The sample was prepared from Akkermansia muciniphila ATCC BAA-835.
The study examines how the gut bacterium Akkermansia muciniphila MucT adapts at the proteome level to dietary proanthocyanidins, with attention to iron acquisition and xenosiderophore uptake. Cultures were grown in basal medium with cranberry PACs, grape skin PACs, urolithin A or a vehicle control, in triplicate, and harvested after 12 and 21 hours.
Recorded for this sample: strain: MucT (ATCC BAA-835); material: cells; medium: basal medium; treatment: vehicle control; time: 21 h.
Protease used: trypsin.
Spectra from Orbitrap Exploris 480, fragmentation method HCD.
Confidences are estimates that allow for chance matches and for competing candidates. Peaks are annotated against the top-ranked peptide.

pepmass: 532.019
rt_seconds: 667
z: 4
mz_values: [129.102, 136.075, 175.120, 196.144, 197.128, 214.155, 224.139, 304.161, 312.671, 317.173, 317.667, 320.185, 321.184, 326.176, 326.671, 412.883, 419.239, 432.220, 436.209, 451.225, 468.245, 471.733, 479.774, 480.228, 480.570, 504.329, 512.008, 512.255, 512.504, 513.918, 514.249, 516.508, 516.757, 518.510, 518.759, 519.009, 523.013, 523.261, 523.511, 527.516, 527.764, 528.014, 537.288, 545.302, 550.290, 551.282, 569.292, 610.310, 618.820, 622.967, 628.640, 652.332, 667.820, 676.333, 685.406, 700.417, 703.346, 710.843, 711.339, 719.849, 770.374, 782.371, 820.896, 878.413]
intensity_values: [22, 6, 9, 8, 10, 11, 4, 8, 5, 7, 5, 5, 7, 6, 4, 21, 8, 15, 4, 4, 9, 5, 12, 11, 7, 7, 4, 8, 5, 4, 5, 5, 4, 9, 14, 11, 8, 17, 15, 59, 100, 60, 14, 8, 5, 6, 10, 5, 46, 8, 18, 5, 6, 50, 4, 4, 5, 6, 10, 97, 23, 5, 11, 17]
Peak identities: 175.120 (y1+), 304.161 (y2+), 432.220 (y3+), 545.302 (y4+), 479.774 (y7++), 320.185 (y7+++), 537.288 (y8++), 618.820 (y9++), 412.883 (y9+++), 676.333 (y10++), 451.225 (y10+++), 719.849 (y11++), 770.374 (y12++), 513.918 (y12+++), 820.896 (y13++), 878.413 (y14++), 628.640 (y15+++), 471.733 (y15++++), 610.310 (y9-NH3++), 667.820 (y10-NH3++), 710.843 (y11-H2O++), 711.339 (y11-NH3++), 224.139 (b2-H2O+), 468.245 (b4-NH3+), 569.292 (b5-NH3+), 436.209 (b8-H2O++), 782.371 (b13-NH3++), 214.155 (a2+), 527.516 (parent-H2O++++), 527.764 (parent-NH3++++), 136.075 (immonium Y), 514.249 (y12+++ M+1), 528.014 (parent-NH3++++ M+1)
Proposed peptide: QIKDTTSDYDREKLQER (confidence 99%)
Formula: C88H145N27O34 | Protein: Chaperonin GroEL (groEL, B2UKV8) | Residues: 351-367